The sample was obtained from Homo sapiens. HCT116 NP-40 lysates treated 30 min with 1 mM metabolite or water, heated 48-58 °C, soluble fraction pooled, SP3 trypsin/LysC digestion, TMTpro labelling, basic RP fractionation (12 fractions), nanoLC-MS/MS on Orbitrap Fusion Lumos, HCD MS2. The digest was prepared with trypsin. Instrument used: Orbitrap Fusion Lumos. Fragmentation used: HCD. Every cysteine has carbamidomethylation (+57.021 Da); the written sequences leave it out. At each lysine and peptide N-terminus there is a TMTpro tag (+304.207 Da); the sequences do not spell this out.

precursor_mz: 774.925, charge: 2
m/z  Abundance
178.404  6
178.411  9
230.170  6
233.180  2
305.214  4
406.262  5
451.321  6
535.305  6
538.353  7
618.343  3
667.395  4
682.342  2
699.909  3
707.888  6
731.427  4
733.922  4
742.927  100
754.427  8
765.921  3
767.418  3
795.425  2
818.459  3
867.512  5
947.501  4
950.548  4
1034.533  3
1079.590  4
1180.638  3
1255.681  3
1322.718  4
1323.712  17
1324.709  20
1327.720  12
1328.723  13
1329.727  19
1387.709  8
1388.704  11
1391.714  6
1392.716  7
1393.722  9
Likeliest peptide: TEM[+15.9949]LSESK
ID confidence: 90%
Theoretical neutral mass: 1547.8362 Da; Protein match: ASNSD1 upstream open reading frame protein (ASDURF, L0R819); Protein positions: 66-73
Peak annotations: parent-CH4SO 2+ 742.927; y4 754.427; y2 538.353; y1 451.321; b2 535.305; y5 867.512; b1 406.262; y6-CH4SO 950.548; b6-CH4SO 947.501; y3 667.395; whole tag 305.214; y7-CH4SO 1079.590; b4-CH4SO 731.427; b3-CH4SO 618.343; parent-H2O 2+ 765.921; b7-CH4SO 1034.533; b5-CH4SO 818.459; b4 795.425; b3 682.342